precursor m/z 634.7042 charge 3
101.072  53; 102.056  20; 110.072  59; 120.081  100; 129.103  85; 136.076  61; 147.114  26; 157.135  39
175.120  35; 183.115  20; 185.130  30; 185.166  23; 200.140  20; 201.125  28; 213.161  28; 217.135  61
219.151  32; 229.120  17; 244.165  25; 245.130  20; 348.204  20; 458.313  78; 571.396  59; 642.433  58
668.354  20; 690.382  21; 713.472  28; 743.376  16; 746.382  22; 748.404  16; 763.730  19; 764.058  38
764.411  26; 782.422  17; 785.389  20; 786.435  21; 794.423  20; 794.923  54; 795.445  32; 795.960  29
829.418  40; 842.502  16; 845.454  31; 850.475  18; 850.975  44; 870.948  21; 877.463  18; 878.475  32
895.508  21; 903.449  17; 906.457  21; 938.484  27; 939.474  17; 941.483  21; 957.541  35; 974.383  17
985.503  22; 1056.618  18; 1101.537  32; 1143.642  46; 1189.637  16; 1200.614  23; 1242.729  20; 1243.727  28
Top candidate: IAQPLHVSVDEAALGIIR
Est. probability: 99%
Not ruled out: none close
Modifications: none | Elemental formula: C85H144N24O25 | Theoretical neutral mass: 1901.0734 Da | Precursor error: +9.1 ppm | Explained intensity: 37% | Cleavages seen: 12 of 17 | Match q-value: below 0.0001 | Protein match: Hydantoin utilization protein A (DEACI_1481, A0A8S0W2N5) | Taxon: Acididesulfobacillus acetoxydans | Measured neutral mass: 1901.091 Da | Order not fixed by the main ion series: I1-A2, Q3-L5, G15-I17
Peak annotations:
101.072  53 = Imm-Q; 102.056  20 = Imm-E; 110.072  59 = Imm-H; 120.081  100 = none; 129.103  85 = none; 136.076  61 = none; 147.114  26 = none; 157.135  39 = a2
175.120  35 = y1; 183.115  20 = none; 185.130  30 = b2; 185.166  23 = none; 200.140  20 = none; 201.125  28 = none; 213.161  28 = none; 217.135  61 = none
219.151  32 = none; 229.120  17 = none; 244.165  25 = none; 245.130  20 = none; 348.204  20 = int PLH; 458.313  78 = y4; 571.396  59 = y5; 642.433  58 = y6
668.354  20 = none; 690.382  21 = y13++; 713.472  28 = y7; 743.376  16 = none; 746.382  22 = none; 748.404  16 = none; 763.730  19 = none; 764.058  38 = none
764.411  26 = none; 782.422  17 = none; 785.389  20 = none; 786.435  21 = none; 794.423  20 = none; 794.923  54 = none; 795.445  32 = none; 795.960  29 = none
829.418  40 = none; 842.502  16 = y8; 845.454  31 = none; 850.475  18 = y16-H2O++; 850.975  44 = y16-NH3++; 870.948  21 = none; 877.463  18 = none; 878.475  32 = none
895.508  21 = none; 903.449  17 = none; 906.457  21 = none; 938.484  27 = none; 939.474  17 = none; 941.483  21 = none; 957.541  35 = y9; 974.383  17 = none
985.503  22 = none; 1056.618  18 = y10; 1101.537  32 = none; 1143.642  46 = y11; 1189.637  16 = b11; 1200.614  23 = none; 1242.729  20 = y12; 1243.727  28 = y12 isotope

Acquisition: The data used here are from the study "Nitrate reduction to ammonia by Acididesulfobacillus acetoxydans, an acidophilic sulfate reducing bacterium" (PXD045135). The analysed material came from Acididesulfobacillus acetoxydans. Sample details: strain: DSM 29876; material: cells; medium: anoxic basal medium with glycerol and yeast extract; time: mid-exponential phase; treatment: nitrate as electron acceptor (20 mM nitrate). Protease used: trypsin. These are HCD spectra acquired on Orbitrap Exploris 480.